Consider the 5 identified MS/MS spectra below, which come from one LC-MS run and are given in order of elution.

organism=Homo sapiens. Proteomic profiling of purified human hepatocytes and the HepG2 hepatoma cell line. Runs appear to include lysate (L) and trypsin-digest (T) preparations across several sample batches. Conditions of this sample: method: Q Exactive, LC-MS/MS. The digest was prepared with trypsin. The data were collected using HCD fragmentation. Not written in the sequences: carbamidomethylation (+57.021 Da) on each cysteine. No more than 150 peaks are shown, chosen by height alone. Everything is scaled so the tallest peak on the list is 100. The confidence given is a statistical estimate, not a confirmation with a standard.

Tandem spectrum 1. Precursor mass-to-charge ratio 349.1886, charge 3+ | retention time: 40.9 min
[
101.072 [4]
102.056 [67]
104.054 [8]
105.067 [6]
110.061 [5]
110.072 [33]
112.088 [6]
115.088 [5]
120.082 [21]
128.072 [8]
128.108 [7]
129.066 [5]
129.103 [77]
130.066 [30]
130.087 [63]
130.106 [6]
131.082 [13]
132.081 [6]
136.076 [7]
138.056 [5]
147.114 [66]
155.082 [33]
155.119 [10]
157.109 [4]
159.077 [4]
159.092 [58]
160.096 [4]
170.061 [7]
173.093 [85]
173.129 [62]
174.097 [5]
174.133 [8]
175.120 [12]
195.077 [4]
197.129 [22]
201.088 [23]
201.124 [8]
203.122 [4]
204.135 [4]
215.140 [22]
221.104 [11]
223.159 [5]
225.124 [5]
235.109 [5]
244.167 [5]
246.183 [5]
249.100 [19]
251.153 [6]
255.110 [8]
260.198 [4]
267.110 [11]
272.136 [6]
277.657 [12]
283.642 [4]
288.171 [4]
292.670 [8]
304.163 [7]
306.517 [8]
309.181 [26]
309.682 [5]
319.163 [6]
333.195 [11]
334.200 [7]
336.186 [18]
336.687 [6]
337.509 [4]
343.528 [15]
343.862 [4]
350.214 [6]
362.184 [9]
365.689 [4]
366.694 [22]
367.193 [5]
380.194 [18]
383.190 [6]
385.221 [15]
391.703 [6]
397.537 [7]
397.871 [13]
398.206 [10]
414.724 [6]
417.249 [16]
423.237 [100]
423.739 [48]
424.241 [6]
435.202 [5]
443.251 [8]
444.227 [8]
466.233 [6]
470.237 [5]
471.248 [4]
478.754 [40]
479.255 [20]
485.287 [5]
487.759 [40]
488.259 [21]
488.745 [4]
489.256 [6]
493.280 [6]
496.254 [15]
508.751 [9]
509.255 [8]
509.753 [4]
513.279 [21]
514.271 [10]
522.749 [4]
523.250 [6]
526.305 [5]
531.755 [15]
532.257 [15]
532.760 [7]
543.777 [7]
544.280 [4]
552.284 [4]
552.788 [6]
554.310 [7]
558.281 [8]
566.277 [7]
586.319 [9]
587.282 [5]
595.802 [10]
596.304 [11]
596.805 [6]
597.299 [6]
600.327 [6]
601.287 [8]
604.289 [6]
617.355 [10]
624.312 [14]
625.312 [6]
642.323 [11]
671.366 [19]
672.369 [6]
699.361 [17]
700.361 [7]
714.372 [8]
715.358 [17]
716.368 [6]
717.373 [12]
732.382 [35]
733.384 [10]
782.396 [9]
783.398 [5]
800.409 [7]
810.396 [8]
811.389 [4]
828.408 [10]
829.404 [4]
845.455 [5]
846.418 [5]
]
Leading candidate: AELDRQWK
Estimated confidence: 0.99
Theoretical neutral mass: 1044.5352 Da
Taxon: Homo sapiens
Fragment ions:
101.072	Imm-Q
102.056	Imm-E
112.088	Imm-R-NH3
129.103	y(1)-H2O+
130.087	y(1)-NH3+
130.106	y(1)-H2O+ M+1
147.114	y(1)+
159.092	Imm-W
160.096	Imm-W M+1
173.093	a(2)+
174.097	a(2)+ M+1
201.088	b(2)+
309.181	y(4)++
309.682	y(4)++ M+1
333.195	y(2)+
366.694	y(5)++
367.193	y(5)++ M+1
385.221	int LDR
414.724	y(6)-NH3++
423.237	y(6)++
423.739	y(6)++ M+1
424.241	y(6)++ M+2
444.227	y(3)-NH3+
471.248	int RQW
478.754	y(7)-H2O++
479.255	y(7)-H2O++ M+1
487.759	y(7)++
488.259	y(7)++ M+1
513.279	int LDRQ
600.327	y(4)-NH3+
617.355	y(4)+
714.372	y(5)-H2O+
715.358	y(5)-NH3+
716.368	y(5)-NH3+ M+1
732.382	y(5)+
733.384	y(5)+ M+1

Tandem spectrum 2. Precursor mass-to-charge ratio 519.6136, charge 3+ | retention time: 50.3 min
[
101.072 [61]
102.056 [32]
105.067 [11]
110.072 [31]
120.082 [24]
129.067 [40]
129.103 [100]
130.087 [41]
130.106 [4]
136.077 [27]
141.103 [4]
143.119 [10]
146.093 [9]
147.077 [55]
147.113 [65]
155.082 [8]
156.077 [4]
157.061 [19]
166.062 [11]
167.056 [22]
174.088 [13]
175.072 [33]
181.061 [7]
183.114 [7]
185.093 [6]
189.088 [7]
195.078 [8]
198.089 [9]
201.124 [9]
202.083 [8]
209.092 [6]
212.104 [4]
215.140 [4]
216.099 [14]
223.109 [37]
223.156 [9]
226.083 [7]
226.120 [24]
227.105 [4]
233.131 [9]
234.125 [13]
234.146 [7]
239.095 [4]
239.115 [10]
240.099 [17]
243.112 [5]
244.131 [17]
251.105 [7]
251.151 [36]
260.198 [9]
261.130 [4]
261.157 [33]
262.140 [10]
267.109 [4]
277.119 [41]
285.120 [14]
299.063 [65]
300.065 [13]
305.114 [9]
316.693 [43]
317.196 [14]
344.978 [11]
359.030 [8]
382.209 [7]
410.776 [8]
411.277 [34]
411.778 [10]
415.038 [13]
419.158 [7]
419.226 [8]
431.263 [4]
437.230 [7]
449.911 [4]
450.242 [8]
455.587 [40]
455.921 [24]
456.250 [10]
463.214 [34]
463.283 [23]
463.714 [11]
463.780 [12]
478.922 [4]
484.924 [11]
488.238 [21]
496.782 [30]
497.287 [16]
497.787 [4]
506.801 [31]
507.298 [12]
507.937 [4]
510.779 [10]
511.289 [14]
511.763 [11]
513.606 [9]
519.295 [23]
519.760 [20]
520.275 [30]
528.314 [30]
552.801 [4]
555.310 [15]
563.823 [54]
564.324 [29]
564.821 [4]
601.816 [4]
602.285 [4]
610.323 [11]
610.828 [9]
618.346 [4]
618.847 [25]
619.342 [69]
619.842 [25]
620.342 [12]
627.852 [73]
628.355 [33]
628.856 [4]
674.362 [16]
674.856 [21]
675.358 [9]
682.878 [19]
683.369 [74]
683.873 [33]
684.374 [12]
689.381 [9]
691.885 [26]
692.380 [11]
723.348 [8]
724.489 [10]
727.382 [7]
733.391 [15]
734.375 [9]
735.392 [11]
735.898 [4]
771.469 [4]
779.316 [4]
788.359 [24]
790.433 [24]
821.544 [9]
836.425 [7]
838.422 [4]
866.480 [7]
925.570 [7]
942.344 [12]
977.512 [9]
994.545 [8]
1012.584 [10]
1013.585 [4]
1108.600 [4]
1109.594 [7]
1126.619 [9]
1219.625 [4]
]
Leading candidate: SSQQNSGARLPGLNK
Estimated confidence: 0.99
Theoretical neutral mass: 1555.8067 Da
Taxon: Homo sapiens
Fragment ions:
101.072	Imm-Q
129.103	y(1)-H2O+
130.087	y(1)-NH3+
130.106	y(1)-H2O+ M+1
147.077	a(2)+
147.113	y(1)+
157.061	b(2)-H2O+
175.072	b(2)+
198.089	int SGA-H2O
216.099	int SGA
244.131	y(2)-NH3+
261.157	y(2)+
285.120	b(3)-H2O+
382.209	int PGLN
431.263	y(4)+
463.283	y(9)++
506.801	y(10)++
507.298	y(10)++ M+1
511.289	y(5)-NH3+
513.606	precursor-H2O+++
528.314	y(5)+
555.310	y(11)-NH3++
563.823	y(11)++
564.324	y(11)++ M+1
564.821	y(11)++ M+2
618.847	y(12)-H2O++
619.342	y(12)-NH3++
619.842	y(12)-NH3++ M+1
620.342	y(12)-NH3++ M+2
627.852	y(12)++
628.355	y(12)++ M+1
628.856	y(12)++ M+2
682.878	y(13)-H2O++
683.369	y(13)-NH3++
683.873	y(13)-NH3++ M+1
684.374	y(13)-NH3++ M+2
691.885	y(13)++
692.380	y(13)++ M+1
735.392	y(14)++
735.898	y(14)++ M+1
925.570	y(9)+
1012.584	y(10)+
1013.585	y(10)+ M+1
1109.594	y(11)-NH3+
1126.619	y(11)+

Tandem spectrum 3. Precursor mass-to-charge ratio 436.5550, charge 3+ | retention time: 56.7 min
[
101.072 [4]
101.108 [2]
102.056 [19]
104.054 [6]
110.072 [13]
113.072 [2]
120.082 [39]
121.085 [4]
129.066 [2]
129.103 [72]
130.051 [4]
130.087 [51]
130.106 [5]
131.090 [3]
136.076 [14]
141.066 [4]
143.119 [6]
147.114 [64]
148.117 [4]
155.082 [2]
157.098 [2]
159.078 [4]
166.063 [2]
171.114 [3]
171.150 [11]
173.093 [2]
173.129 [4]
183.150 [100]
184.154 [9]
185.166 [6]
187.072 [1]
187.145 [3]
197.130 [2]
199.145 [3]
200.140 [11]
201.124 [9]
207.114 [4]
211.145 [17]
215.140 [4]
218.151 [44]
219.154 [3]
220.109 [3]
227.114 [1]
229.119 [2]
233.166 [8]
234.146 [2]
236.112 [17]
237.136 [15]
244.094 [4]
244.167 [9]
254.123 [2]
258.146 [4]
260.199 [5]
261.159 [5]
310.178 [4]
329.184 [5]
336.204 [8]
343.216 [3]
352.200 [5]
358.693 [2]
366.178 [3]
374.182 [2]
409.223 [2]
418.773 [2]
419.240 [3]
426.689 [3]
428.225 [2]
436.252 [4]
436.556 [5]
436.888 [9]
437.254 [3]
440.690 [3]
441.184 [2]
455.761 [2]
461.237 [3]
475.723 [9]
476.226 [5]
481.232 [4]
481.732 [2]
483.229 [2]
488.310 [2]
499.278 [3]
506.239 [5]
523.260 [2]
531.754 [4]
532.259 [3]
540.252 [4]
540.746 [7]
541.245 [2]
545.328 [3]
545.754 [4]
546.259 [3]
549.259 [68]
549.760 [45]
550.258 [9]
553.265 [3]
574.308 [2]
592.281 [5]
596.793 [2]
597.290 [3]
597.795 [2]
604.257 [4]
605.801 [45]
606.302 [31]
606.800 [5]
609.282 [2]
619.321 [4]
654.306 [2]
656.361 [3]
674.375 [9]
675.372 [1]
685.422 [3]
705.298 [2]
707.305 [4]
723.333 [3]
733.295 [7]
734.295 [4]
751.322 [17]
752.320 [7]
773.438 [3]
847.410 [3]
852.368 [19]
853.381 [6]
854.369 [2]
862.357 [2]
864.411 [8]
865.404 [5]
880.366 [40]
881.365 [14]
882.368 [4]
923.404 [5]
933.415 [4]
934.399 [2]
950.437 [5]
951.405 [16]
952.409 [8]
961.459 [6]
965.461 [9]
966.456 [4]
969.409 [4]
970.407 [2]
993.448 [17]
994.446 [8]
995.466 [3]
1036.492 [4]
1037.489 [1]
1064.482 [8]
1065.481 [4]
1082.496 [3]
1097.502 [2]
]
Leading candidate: PIFSRDMNEAK
Estimated confidence: 0.99
Theoretical neutral mass: 1306.6340 Da
Taxon: Homo sapiens
Fragment ions:
101.108	Imm-K
102.056	Imm-E
104.054	Imm-M
120.082	Imm-F
121.085	Imm-F M+1
129.103	y(1)-H2O+
130.087	y(1)-NH3+
130.106	y(1)-H2O+ M+1
131.090	y(1)-NH3+ M+1
147.114	y(1)+
148.117	y(1)+ M+1
183.150	a(2)+
184.154	a(2)+ M+1
200.140	y(2)-H2O+
201.124	y(2)-NH3+
211.145	b(2)+
218.151	y(2)+
219.154	y(2)+ M+1
233.166	int IF-CO
244.094	int NE
261.159	int IF
329.184	y(3)-H2O+
358.693	b(6)++
436.556	precursor+++
461.237	y(4)+
475.723	y(8)++
476.226	y(8)++ M+1
481.232	b(8)++
481.732	b(8)++ M+1
506.239	int FSRD
540.252	y(9)-H2O++
540.746	y(9)-NH3++
541.245	y(9)-NH3++ M+1
545.754	b(9)++
546.259	b(9)++ M+1
549.259	y(9)++
549.760	y(9)++ M+1
550.258	y(9)++ M+2
592.281	y(5)+
596.793	y(10)-H2O++
597.290	y(10)-NH3++
597.795	y(10)-NH3++ M+1
605.801	y(10)++
606.302	y(10)++ M+1
606.800	y(10)++ M+2
707.305	y(6)+
847.410	b(7)+
933.415	y(8)-NH3+
950.437	y(8)+
961.459	b(8)+
1097.502	y(9)+

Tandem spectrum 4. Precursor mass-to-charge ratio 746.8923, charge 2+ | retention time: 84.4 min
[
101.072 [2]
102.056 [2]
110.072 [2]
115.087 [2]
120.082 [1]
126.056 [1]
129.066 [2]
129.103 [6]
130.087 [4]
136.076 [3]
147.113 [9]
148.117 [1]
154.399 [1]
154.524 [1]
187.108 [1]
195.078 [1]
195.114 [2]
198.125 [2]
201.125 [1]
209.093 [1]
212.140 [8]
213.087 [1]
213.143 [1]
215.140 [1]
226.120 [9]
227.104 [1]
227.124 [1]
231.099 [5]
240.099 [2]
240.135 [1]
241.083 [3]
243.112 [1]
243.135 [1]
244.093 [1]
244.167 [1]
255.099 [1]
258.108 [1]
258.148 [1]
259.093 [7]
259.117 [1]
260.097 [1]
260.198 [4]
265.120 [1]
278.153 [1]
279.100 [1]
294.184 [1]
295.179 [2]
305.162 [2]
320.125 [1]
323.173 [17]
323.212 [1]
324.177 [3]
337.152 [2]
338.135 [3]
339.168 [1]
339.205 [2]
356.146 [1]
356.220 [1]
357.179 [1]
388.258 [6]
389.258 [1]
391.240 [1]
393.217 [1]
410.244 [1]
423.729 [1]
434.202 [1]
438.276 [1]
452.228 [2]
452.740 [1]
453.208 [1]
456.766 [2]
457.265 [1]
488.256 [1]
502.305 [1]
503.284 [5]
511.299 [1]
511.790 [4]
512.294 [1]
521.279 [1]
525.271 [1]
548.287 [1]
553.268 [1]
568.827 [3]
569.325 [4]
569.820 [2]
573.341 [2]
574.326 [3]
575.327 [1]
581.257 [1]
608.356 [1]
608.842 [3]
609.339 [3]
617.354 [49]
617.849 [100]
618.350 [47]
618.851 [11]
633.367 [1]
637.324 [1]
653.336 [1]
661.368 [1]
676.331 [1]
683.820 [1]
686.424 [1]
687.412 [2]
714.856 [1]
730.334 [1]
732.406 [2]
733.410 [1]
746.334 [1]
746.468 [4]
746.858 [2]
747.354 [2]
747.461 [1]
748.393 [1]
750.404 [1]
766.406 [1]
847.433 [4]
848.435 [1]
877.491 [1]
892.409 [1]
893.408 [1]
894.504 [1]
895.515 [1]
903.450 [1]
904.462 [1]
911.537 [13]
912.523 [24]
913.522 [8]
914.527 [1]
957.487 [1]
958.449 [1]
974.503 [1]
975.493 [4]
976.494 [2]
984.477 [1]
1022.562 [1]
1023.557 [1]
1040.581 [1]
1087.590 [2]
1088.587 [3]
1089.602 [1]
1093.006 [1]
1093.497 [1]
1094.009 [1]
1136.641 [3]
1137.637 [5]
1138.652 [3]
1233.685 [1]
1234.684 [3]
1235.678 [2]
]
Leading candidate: EEPPQPQLAN(deam)GALK
Estimated confidence: 0.90
Alternative assignments: EEPPQPQ(deam)LANGALK (0.05)
Positional isomers that this scan does not fully resolve.
Theoretical neutral mass: 1491.7569 Da
Taxon: Homo sapiens
Fragment ions (first sequence):
101.072	Imm-Q
102.056	a(1)+
129.066	int GA
129.103	y(1)-H2O+
130.087	y(1)-NH3+
147.113	y(1)+
148.117	y(1)+ M+1
195.114	int PP
198.125	int PQ-CO
209.093	int EP-H2O
226.120	int PQ
227.104	int EP
227.124	int PQ M+1
231.099	a(2)+
241.083	b(2)-H2O+
244.093	int AN(deam)G
259.093	b(2)+
260.097	b(2)+ M+1
260.198	y(2)+
323.173	int PPQ
324.177	int PPQ M+1
338.135	b(3)-H2O+
339.205	int PQL
356.146	b(3)+
357.179	int LAN(deam)G
388.258	y(4)+
389.258	y(4)+ M+1
410.244	int PQLA
453.208	b(4)+
456.766	y(9)++
457.265	y(9)++ M+1
503.284	y(5)+
525.271	int PQLAN(deam)
548.287	int PPQPQ
553.268	a(5)+
569.325	y(11)++
574.326	y(6)+
575.327	y(6)+ M+1
581.257	b(5)+
609.339	y(12)-NH3++
617.849	y(12)++
618.350	y(12)++ M+1
618.851	y(12)++ M+2
661.368	int PPQPQL
687.412	y(7)+
912.523	y(9)+
913.522	y(9)+ M+1
914.527	y(9)+ M+2
1040.581	y(10)+
1137.637	y(11)+
1234.684	y(12)+
1235.678	y(12)+ M+1

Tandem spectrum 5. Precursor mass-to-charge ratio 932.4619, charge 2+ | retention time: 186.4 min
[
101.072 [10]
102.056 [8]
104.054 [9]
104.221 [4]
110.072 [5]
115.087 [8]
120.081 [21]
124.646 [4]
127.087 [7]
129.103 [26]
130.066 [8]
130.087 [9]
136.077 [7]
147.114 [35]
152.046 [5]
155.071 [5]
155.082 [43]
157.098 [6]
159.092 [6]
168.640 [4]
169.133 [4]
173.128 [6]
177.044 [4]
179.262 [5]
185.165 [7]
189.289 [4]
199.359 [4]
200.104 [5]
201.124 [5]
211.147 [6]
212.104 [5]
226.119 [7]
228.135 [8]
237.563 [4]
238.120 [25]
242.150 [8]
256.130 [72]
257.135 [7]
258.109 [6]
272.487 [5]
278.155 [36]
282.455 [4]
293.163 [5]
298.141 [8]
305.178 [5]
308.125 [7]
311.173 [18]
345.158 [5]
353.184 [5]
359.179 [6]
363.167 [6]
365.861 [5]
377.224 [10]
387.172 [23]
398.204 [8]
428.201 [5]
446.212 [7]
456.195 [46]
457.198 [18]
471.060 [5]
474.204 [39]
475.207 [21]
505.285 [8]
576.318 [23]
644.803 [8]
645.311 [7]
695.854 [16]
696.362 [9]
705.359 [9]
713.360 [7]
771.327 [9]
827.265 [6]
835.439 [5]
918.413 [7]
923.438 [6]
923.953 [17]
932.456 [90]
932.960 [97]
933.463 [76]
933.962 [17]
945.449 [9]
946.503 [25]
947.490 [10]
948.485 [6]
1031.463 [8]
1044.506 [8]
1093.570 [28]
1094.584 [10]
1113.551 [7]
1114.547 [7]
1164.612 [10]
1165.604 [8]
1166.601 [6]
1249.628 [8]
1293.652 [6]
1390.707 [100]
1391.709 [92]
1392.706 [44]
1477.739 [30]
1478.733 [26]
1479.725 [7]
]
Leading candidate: PGTMSPEAFLQEAQVMK
Estimated confidence: 0.90
Theoretical neutral mass: 1862.8907 Da
Fragment ions:
101.072	Imm-Q
102.056	Imm-E
104.054	Imm-M
120.081	Imm-F
127.087	a(2)+
129.103	y(1)-H2O+
130.087	y(1)-NH3+
147.114	y(1)+
155.082	b(2)+
200.104	int AQ
228.135	a(3)+
238.120	b(3)-H2O+
242.150	int LQ
256.130	b(3)+
257.135	b(3)+ M+1
258.109	int QE
278.155	y(2)+
298.141	int PEA
377.224	y(3)+
387.172	b(4)+
456.195	b(5)-H2O+
457.198	b(5)-H2O+ M+1
474.204	b(5)+
475.207	b(5)+ M+1
505.285	y(4)+
576.318	y(5)+
695.854	y(12)++
696.362	y(12)++ M+1
705.359	y(6)+
771.327	b(8)+
918.413	b(9)+
923.438	precursor-H2O++
923.953	precursor-NH3++
932.456	precursor++
932.960	precursor++ M+1
933.463	precursor++ M+2
933.962	precursor++ M+3
946.503	y(8)+
1093.570	y(9)+
1164.612	y(10)+
1293.652	y(11)+
1390.707	y(12)+
1391.709	y(12)+ M+1
1392.706	y(12)+ M+2
1477.739	y(13)+
1478.733	y(13)+ M+1
1479.725	y(13)+ M+2